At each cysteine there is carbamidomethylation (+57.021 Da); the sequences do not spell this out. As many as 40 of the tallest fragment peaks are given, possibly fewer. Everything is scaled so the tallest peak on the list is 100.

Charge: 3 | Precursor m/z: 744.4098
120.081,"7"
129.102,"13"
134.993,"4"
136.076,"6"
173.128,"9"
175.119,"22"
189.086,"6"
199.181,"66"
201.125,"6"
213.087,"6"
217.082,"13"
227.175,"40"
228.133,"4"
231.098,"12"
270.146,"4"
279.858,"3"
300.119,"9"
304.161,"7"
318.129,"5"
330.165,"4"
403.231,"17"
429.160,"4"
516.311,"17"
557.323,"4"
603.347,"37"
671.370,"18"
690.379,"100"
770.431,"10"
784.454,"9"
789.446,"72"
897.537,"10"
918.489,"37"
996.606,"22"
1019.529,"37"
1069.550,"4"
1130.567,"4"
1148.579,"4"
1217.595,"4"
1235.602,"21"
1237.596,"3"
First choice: IIVNKTDLVSETEVSSLVER
Conf.: high, 99%
Alternative assignments: n/a
Theoretical neutral mass: 2230.2056 Da
Precursor error: +0.9 ppm
Intensity explained: 87%
Backbone bonds with an ion: 14 of 19
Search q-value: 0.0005
Taxon: Brachypodium distachyon
Order not fixed by the main ion series: V3-D7
Explained peaks: 175.12 = y(1), 304.16 = y(2), 403.23 = y(3), 516.31 = y(4), 603.35 = y(5), 690.38 = y(6), 789.45 = y(7), 918.49 = y(8), 1019.53 = y(9), 1148.58 = y(10), 1235.60 = y(11), 227.18 = b(2), 784.45 = b(7), 897.54 = b(8), 996.61 = b(9), 1130.57 = y(10)-H2O, 1217.60 = y(11)-H2O, 199.18 = a(2), 173.13 = int. SL-CO, 189.09 = int. TD-CO, 201.13 = int. SL, 213.09 = int. ET-H2O, 217.08 = int. TD, 231.10 = int. ET, 300.12 = int. SET-H2O, 318.13 = int. SET, 330.17 = int. TDL

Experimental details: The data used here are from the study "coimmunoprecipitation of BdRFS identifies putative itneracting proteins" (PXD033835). Sample origin: Brachypodium distachyon. Sample conditions: material: leaf; health: healthy; extract: co-immunoprecipitation eluate, in-gel trypsin digest. Proteolytic enzyme: trypsin. Tandem mass spectra were obtained on Q Exactive HF. Multiply charged fragments may be listed at their singly charged m/z, since the data were charge-deconvoluted.